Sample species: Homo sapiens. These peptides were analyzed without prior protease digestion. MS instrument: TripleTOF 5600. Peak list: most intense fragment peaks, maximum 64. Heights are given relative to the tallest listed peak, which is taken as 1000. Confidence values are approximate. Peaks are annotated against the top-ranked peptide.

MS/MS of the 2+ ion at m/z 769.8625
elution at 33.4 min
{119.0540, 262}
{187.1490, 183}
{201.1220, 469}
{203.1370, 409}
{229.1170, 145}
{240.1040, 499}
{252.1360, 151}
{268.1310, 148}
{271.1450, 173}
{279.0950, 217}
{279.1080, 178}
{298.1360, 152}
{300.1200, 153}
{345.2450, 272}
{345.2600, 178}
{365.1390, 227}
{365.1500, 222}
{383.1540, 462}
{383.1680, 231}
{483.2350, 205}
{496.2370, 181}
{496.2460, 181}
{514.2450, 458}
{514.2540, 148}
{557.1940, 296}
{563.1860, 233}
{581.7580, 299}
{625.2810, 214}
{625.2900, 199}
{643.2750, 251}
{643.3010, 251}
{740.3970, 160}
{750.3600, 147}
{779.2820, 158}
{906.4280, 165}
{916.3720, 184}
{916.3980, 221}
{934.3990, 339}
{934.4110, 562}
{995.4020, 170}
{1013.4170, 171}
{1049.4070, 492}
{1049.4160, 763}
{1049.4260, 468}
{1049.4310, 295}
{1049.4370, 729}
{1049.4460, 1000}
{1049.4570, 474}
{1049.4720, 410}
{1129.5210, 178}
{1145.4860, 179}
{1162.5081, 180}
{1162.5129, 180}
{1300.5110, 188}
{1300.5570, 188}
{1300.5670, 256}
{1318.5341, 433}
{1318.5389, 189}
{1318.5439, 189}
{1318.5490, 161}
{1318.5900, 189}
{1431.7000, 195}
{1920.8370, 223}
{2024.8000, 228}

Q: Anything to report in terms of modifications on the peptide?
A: Nope.

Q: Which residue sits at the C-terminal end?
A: Alanine (A)

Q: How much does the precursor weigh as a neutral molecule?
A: 1537.710 Da, obtained as 2 × (m/z − 1.00728).

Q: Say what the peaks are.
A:
  203.1370 y(2)+ +LA
  300.1200 b(3)+ +DPS
  514.2540 b(5)+ +TL
  643.3010 b(6)+ +E
  934.4110 b(8)+ +QY
  1049.4460 b(9)+ +D
  1162.5129 b(10)+ +L
  750.3600 y(7)-H2O+
  383.1540 b(4)-H2O+
  496.2370 b(5)-H2O+
  625.2810 b(6)-H2O+
  916.3980 b(8)-H2O+
  1145.4860 b(10)-NH3+
  1318.5900 b(12)-H2O+
  906.4280 a(8)+

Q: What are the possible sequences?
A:
- DPSTLEQYDLSSLA (0.99)